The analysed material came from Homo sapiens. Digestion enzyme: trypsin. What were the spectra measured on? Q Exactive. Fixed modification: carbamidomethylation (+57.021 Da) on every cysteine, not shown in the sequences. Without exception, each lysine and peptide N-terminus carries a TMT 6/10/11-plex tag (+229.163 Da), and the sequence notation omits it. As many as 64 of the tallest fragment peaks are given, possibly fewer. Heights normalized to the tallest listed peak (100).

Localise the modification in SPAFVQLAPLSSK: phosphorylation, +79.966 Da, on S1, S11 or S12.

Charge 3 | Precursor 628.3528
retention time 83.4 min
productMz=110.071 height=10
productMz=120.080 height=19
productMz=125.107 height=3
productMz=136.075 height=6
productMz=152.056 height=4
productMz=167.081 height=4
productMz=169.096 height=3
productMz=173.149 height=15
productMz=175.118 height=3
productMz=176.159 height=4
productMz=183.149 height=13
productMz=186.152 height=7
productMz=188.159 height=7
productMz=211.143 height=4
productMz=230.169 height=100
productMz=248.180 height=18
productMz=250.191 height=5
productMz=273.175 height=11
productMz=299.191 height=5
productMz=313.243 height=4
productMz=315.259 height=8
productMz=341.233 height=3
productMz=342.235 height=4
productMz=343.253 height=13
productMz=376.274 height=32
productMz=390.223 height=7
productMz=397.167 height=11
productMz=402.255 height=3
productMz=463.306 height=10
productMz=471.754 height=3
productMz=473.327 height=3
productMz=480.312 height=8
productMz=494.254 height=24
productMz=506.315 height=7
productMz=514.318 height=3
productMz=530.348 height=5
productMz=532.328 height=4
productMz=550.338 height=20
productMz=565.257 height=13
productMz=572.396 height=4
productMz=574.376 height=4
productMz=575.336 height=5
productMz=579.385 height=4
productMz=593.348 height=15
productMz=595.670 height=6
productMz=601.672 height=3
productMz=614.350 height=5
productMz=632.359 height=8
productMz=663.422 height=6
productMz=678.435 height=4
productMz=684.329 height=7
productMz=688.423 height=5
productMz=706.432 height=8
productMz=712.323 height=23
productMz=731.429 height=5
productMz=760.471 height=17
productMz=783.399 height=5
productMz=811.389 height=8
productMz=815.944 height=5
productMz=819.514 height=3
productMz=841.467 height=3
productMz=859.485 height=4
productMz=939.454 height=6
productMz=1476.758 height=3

With the modification at S1, the peptide reads S(ph)PAFVQLAPLSSK. The modification must be on S1, not on S11, to fit y3 at 550.338, b4 at 712.323 and y5 at 760.471. The evidence from y3 at 550.338, b4 at 712.323 and y5 at 760.471 fits S1 and not S12.

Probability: 99%
Fragment matches: {"230.169": "cleaved tag", "376.274": "y1", "712.323": "b4", "550.338": "y3", "120.080": "imm. F", "760.471": "y5", "565.257": "b3", "397.167": "b1", "463.306": "y2", "811.389": "b5", "684.329": "a4", "939.454": "b6", "663.422": "y4", "614.350": "b4-H3PO4", "783.399": "a5", "532.328": "y3-H2O", "841.467": "b6-H3PO4"}